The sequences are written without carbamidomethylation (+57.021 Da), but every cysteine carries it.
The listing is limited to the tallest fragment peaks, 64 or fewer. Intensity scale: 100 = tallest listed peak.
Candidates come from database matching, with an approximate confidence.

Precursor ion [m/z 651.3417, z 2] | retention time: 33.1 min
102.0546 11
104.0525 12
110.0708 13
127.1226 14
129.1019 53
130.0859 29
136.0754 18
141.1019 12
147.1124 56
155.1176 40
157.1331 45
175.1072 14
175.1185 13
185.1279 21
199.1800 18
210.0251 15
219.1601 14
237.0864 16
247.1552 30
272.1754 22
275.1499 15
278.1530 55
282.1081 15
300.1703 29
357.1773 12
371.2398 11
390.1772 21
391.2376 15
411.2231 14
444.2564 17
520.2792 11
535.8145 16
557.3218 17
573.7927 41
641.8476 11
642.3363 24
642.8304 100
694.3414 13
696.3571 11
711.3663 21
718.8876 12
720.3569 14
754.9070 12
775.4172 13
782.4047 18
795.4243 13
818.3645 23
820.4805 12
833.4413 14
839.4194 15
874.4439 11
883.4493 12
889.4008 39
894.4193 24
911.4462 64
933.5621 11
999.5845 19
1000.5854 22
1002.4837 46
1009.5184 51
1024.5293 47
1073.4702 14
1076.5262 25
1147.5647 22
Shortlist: {"(+26.02)-KANELEAEIMK": 0.90}
Theoretical neutral mass: 1300.6697 Da | Mass error: -0.6 ppm | Intensity explained: 47% | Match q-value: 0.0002 | Neutral mass: 1300.669 Da | Order not fixed by the main ion series: N3-E4
What each peak is: imm. E = 102.0546, imm. M = 104.0525, a1+ = 127.1226, y1-H2O+ = 129.1019, y1-NH3+ = 130.0859, y1+ = 147.1124, b1+ = 155.1176, y2+ = 278.1530, int(NEL) = 357.1773, y3+ = 391.2376, y4+ = 520.2792, p-H2O++ = 642.3363, p-NH3++ = 642.8304, b6-NH3+ = 694.3414, b6+ = 711.3663, y6+ = 720.3569, b7+ = 782.4047, y7+ = 833.4413, a8+ = 883.4493, b8-NH3+ = 894.4193, b8+ = 911.4462, b9+ = 1024.5293, y9+ = 1076.5262, y10+ = 1147.5647

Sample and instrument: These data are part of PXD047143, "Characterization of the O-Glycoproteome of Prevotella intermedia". organism=Prevotella intermedia ATCC 25611 = DSM 20706. Conditions of this sample: strain: ATCC 25611. Protease: trypsin. The data come from Orbitrap Fusion Lumos.